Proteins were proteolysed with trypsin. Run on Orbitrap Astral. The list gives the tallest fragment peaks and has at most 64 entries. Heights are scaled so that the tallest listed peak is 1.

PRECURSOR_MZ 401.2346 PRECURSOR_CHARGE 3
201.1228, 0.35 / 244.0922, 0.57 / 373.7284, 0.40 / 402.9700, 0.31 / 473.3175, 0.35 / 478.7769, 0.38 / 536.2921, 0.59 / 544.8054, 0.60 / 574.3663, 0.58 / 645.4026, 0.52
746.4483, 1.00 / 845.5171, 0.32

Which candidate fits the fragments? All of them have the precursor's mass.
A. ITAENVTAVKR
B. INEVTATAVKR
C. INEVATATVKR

B

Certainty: high
Peak identities: internal VT = 201.12 | internal NE = 244.09 | y7^2 = 373.73 | y4 = 473.32 | y9-H2O^2 = 478.78 | y10-NH3^2 = 536.29 | y10^2 = 544.81 | y5 = 574.37 | y6 = 645.40 | y7 = 746.45 | y8 = 845.52